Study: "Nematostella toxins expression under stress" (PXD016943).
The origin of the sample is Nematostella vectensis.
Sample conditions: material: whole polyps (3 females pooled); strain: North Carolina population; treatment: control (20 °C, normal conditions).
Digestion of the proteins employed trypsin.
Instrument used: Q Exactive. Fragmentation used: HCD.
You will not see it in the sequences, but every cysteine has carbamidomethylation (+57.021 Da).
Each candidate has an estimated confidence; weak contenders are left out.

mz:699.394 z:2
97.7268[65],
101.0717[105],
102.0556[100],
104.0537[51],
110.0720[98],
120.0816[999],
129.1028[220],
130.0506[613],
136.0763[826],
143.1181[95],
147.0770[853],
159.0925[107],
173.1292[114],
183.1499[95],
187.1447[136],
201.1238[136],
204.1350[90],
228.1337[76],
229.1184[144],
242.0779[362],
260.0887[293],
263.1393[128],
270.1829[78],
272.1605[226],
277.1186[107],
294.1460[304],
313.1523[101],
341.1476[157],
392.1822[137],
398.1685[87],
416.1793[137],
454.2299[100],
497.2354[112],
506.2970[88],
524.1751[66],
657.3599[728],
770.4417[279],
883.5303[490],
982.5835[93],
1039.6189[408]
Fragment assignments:
204.14  y2
657.36  y6
770.44  y7
883.53  y8
1039.62  y10
260.09  b3
416.18  b5
129.10  y1-H2O
242.08  b3-H2O
341.15  b4-H2O
398.17  b5-H2O
497.24  b6-H2O
270.18  internal GVL
454.23  internal PNLE
102.06  E immonium
Top candidate: DGSVGVLLPNLEGK
Confidence: almost certain, 99%
Mods: none
Chemical formula: C61H104N16O21
Theoretical neutral mass: 1396.7562 Da
Intensity explained: 39%
Backbone bonds with an ion: 7 of 13
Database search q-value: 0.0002
Order taken from the database: D1-S3, P9-E12, G13-K14